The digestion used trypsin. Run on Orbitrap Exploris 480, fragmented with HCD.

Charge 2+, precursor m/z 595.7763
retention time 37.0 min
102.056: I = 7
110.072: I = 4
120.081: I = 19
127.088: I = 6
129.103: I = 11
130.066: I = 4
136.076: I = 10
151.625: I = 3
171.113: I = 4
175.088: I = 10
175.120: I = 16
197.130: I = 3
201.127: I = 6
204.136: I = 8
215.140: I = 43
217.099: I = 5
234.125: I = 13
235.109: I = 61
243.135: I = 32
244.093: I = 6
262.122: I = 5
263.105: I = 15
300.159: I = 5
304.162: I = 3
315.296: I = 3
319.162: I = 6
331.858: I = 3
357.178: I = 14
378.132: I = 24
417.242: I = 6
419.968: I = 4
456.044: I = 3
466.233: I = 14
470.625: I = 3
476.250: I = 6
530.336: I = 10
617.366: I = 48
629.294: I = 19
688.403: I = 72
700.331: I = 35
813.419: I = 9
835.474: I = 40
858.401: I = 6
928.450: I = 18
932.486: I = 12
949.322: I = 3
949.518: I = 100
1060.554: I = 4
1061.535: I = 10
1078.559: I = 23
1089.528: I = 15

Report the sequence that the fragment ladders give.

The uncharged mass of the precursor at m/z 595.7763 (2+) is 1189.538 Da.

y series read C-terminus first; origin at water plus a proton (19.018):
y2 204.136: +185.118 = possibly G + K (order not shown)
y3 319.162: +115.026 = D
y4 466.233: +147.071 = F
y5 629.294: +163.061 = Y
y6 700.331: +71.037 = A
y7 813.419: +113.088 = L/I
y8 928.450: +115.031 = D
From: last y ion; to: whole peptide (MH+); difference: 262.10 = possibly D + F, or M + M (order not shown)

In the b series, reading runs from the N-terminus and begins at a proton (1.007):
b2 263.105: +262.098 = possibly D + F, or M + M (order not shown)
b3 378.132: +115.027 = D

That gives (262.098 Da)DLAYFD(185.118 Da); these steps do not settle the rest. Leu and Ile weigh the same, so both are written L.

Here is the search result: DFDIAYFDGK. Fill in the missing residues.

DF accounts for the 262.098 gap (calc. 262.095).
GK accounts for the 185.118 gap (calc. 185.116).
Its calculated mass is 1189.529 Da, and the precursor gives 1189.538.

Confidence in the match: secure, 99%
Ions assigned: {"y2": 204.136, "y3": 319.162, "y4": 466.233, "y5": 629.294, "y6": 700.331, "y7": 813.419, "y8": 928.450, "b2": 263.105, "b3": 378.132, "y1-H2O": 129.103, "a2": 235.109, "int. DIA": 300.159, "immonium F": 120.081, "immonium Y": 136.076}
Apparently also in the isolation window: LENFASLLER (2+), giving y1 175.120, b2 243.135, y2 304.162, b3 357.178, y4 530.336, y5 617.366, y6 688.403, y7 835.474, y8 949.518, y9 1078.559